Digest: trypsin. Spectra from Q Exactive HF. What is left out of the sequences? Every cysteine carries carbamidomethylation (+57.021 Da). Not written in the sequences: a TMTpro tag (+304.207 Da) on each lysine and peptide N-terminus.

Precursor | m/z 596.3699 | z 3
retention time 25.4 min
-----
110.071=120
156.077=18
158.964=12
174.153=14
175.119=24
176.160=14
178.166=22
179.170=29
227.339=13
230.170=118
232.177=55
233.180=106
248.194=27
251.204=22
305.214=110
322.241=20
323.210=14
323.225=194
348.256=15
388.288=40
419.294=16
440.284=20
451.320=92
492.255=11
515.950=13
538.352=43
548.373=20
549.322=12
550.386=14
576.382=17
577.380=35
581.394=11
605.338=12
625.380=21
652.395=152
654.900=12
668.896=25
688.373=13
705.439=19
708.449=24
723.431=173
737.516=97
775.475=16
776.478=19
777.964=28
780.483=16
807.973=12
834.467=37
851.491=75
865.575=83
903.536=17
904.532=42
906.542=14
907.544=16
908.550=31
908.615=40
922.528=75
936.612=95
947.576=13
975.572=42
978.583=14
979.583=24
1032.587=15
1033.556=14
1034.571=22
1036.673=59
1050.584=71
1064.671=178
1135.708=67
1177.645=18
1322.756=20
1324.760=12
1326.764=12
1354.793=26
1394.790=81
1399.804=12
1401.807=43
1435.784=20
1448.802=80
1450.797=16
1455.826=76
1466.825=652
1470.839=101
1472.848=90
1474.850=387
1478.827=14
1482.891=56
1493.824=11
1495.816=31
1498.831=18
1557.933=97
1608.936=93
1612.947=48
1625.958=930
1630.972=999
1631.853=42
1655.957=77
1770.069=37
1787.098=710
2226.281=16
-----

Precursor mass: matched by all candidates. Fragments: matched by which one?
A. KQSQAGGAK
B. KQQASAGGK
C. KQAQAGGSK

C, peptide KQAQAGGSK. Matches (b and y ions) = 6 for A, 8 for B and 14 for C.

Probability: 0.99
Explained peaks: 451.320: y1, 538.352: y2, 652.395: y4, 723.431: y5, 851.491: y6, 922.528: y7, 1050.584: y8, 737.516: b1, 865.575: b2, 936.612: b3, 1064.671: b4, 1135.708: b5, 625.380: b7^2, 668.896: b8^2, 834.467: y6-NH3, 1033.556: y8-NH3, 908.615: a3, 1036.673: a4, 1787.098: prec, 305.214: whole tag